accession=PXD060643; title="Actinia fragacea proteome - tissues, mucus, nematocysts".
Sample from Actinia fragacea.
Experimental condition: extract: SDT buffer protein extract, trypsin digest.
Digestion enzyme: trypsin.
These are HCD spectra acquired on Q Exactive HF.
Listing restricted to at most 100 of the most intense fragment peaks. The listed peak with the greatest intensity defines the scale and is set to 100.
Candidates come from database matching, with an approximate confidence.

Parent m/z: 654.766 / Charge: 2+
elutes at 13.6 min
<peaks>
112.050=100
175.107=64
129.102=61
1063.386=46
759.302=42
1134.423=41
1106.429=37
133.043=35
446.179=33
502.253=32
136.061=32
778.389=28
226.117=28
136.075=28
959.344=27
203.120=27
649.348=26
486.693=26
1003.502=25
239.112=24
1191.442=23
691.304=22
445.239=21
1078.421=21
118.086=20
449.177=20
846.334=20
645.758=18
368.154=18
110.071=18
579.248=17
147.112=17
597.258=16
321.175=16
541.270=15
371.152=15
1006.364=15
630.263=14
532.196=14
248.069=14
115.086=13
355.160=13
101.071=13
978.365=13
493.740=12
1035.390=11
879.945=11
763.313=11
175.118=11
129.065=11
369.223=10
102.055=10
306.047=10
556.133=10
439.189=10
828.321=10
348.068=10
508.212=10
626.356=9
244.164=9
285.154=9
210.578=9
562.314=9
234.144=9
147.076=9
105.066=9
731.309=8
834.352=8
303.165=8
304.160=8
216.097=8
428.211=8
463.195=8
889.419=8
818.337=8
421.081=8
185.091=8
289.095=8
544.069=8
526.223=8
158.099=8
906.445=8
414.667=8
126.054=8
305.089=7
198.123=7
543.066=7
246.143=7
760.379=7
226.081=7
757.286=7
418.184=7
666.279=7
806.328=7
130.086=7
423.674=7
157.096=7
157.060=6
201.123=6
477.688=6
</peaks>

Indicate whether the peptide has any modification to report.
Yes, the peptide carries carbamidomethylation on C3 and carbamidomethylation on C8.

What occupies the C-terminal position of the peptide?
V, that is, valine.

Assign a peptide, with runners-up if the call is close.
1. REC(+57.02)PSESC(+57.02)GAGV (0.99)

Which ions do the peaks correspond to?
| m/z | ion |
|---|---|
| 102.055 | Imm-E |
| 118.086 | y1 |
| 133.043 | Imm-C(cam) |
| 157.096 | y2-H2O |
| 175.107 | y2 |
| 246.143 | y3 |
| 285.154 | y4-H2O |
| 289.095 | int(C(+57.02)GA) |
| 303.165 | y4 |
| 305.089 | int(SC(+57.02)G) |
| 371.152 | b6-H2O++ |
| 414.667 | b7-H2O++ |
| 418.184 | a3 |
| 423.674 | b7++ |
| 446.179 | b3 |
| 463.195 | y5 |
| 532.196 | b9++ |
| 630.263 | b5 |
| 645.758 | parent-H2O++ |
| 731.309 | a6 |
| 759.302 | b6 |
| 818.337 | a7 |
| 828.321 | b7-H2O |
| 846.334 | b7 |
| 978.365 | a8 |
| 1006.364 | b8 |
| 1035.390 | a9 |
| 1063.386 | b9 |
| 1106.429 | a10 |
| 1134.423 | b10 |
| 1191.442 | b11 |